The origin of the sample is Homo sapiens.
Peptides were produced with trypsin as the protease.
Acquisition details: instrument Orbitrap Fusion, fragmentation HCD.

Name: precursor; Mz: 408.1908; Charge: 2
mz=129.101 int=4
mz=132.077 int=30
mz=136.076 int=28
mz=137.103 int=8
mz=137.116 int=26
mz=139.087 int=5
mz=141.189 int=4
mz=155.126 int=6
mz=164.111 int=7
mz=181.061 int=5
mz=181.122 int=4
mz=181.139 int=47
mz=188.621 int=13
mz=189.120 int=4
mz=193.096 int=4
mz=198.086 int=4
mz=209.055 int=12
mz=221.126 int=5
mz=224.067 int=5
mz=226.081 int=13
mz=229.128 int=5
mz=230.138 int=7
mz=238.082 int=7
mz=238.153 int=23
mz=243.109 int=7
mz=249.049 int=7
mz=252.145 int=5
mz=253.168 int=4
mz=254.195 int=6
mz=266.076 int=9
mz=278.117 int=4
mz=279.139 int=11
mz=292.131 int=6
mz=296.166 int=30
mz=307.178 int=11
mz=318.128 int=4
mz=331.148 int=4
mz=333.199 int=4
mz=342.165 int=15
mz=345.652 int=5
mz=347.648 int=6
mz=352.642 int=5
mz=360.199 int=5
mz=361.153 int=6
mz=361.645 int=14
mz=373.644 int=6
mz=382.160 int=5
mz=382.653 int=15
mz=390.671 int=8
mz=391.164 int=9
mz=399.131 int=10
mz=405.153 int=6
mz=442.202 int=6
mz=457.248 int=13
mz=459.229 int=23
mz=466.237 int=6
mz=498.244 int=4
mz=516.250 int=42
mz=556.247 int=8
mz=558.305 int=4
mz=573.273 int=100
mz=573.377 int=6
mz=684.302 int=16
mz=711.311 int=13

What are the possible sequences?
NQGGYDR[Label:13C(6)] (99%)

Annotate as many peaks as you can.
y5 (573.27) | y1 (181.14) | y4 (516.25) | y2 (296.17) | Imm-Y (136.08) | y3 (459.23) | y6-NH3 (684.30) | y6-H2O 2+ (342.17) | b2-NH3 (226.08) | y2-NH3 (279.14) | y5-NH3 (556.25) | y1-NH3 (164.11) | b2 (243.11) | y3-NH3 (442.20) | y4-H2O (498.24)

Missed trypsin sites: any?
Missed cleavages: none.

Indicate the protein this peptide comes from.
RNA-binding protein 3 (RBM3, P98179), residues 139 to 145.